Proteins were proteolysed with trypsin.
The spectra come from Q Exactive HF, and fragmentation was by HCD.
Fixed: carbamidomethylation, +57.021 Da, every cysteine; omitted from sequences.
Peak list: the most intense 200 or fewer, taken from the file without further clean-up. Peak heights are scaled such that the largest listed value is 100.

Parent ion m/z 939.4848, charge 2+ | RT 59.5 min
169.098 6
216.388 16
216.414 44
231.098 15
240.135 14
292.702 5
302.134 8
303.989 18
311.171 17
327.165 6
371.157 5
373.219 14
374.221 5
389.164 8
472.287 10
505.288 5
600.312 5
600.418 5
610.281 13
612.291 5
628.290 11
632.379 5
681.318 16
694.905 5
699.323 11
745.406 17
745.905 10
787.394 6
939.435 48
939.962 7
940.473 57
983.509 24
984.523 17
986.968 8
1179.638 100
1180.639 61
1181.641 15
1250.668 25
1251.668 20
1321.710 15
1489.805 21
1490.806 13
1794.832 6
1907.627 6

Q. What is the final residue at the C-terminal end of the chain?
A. Threonine [T].

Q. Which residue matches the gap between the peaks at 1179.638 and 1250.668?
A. Peak-to-peak difference 71.030; matches alanine (A), residue mass 71.037.

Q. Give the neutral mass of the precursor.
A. It comes to 1876.955 Da, via (m/z − 1.00728) × 2.

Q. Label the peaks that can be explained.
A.
  373.219 y3
  472.287 y4
  787.394 y7
  983.509 y9
  1179.638 y11
  1250.668 y12
  1321.710 y13
  1489.805 y15
  745.406 y15++
  231.098 b2
  302.134 b3
  389.164 b4
  628.290 b7
  699.323 b8
  371.157 b4-H2O
  610.281 b7-H2O
  681.318 b8-H2O
  169.098 internal PA
  240.135 internal PAA
  311.171 internal PAAA
  327.165 internal ASPA
  374.221 y3 isotope
  745.905 y15++ isotope
  1180.639 y11 isotope
  1181.641 y11 2nd isotope
  1251.668 y12 isotope
  1490.806 y15 isotope

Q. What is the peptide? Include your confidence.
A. TEASPAAAPVPVAEDVPRT
Match confidence: high
Alternative assignments: -

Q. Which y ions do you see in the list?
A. y3, y4, y7, y9, y11, y12, y13 and y15.

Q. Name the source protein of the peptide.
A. Calpastatin (Q9XSX1), residues 463 to 481; the same sequence is also encoded elsewhere (other genes: 2).